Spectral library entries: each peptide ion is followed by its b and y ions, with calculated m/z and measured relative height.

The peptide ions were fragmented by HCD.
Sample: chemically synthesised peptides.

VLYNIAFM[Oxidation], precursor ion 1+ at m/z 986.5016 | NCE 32
166.053(777) y1+
213.160(694) b2+
313.122(999) y2+
376.223(527) b3+
384.159(333) y3+
490.266(763) b4+
497.243(139) y4+
603.350(569) b5+

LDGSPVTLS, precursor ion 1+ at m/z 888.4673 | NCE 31
219.134(30) y2+
229.118(120) b2+
286.140(110) b3+
320.182(170) y3+
373.172(310) b4+
419.250(40) y4+
470.225(190) b5+
516.303(999) y5+
569.293(360) b6+
603.335(30) y6+
670.341(280) b7+
783.425(140) b8+

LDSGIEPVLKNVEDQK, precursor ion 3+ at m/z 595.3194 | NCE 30
147.113(80) y1+
229.118(420) b2+
275.171(180) y2+
316.150(60) b3+
373.172(70) b4+
390.198(60) y3+
585.330(529) y10++
618.309(40) y5+
649.851(200) y11++
706.393(100) y12++
732.352(130) y6+
734.904(220) y13++
778.420(999) y14++
835.933(539) y15++
860.447(100) y7+
973.531(90) y8+
1169.652(360) y10+

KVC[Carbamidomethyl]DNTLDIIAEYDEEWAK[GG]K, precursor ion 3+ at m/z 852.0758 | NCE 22
147.113(509) y1+
389.251(290) y2+
460.288(320) y3+
473.719(280) b8++
530.261(639) b9++
586.803(719) b10++
591.775(270) y8++
622.321(509) b11++
646.367(440) y4+
656.296(180) y9++
686.842(230) b12++
691.815(160) y10++
748.357(310) y11++
775.410(350) y5+
804.899(200) y12++
904.452(240) y6+
946.430(669) b8+
1019.479(659) y7+
1059.514(999) b9+
1172.598(320) b10+
1182.543(579) y8+
1204.557(519) b19++
1213.563(210) y19++
1243.635(340) b11+
1311.585(539) y9+
1372.678(290) b12+
1382.622(629) y10+

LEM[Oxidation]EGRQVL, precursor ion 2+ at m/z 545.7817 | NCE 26
132.102(120) y1+
231.170(100) y2+
243.134(569) b2+
359.229(20) y3+
390.169(110) b3+
424.718(450) y7++
430.700(629) b7++
480.234(599) b8++
489.240(180) y8++
515.330(40) y4+
519.212(50) b4+
572.352(340) y5+
701.394(460) y6+
732.334(90) b6+
848.429(999) y7+
860.393(320) b7+
959.461(180) b8+
977.472(210) y8+